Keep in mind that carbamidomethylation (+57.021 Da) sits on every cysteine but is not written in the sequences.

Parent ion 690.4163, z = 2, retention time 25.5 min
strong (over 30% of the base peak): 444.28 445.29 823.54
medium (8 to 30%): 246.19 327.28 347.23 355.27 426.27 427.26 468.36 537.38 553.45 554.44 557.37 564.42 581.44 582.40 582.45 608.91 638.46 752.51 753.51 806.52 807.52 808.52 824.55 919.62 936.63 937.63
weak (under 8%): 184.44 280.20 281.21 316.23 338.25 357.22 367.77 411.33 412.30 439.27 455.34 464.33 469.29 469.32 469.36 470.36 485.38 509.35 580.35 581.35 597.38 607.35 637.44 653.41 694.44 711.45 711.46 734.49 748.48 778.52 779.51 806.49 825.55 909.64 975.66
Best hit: QLLLLGNALPTVQ (confident, 99%)
PTMs: none; Monoisotopic mass: 1378.8184 Da; Share of listed intensity explained: 58%; Cleavages seen: 9 of 12; From protein: V-type proton ATPase subunit H (VMA13, P41807); Organism: Saccharomyces cerevisiae; Measured neutral mass: 1378.818 Da
Peak identities:
ion	m/z
y_2	246.19
y_3	347.23
y_4	444.28
y_5	557.37
b_3	355.27
b_4	468.36
b_5	581.44
b_6	638.46
b_7	752.51
b_8	823.54
b_9	936.63
y_4-H2O	426.27
b_3-NH3	338.25
b_5-NH3	564.42
b_7-H2O	734.49
b_8-NH3	806.52
b_9-NH3	919.62
a_3	327.28
a_5	553.45
y_4 13C	445.29
b_4 13C	469.29
b_8 13C	824.55

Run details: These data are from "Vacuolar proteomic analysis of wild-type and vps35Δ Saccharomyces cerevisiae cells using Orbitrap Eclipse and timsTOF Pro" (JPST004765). Organism(s): Saccharomyces cerevisiae. Label-free proteomics of vacuoles isolated from wild-type and vps35Δ (retromer-deficient) Saccharomyces cerevisiae BY4741 cells harvested at stationary phase. The aim is to identify retromer cargoes that accumulate on vacuoles when retromer fails and that promote vacuolar membrane curvature linked to lipid droplet degradation. The sample: strain: BY4741; material: isolated vacuoles; genotype: wild type; time: stationary phase. Digestion protease: trypsin. The fragment scans are low resolution (about ±0.5 m/z).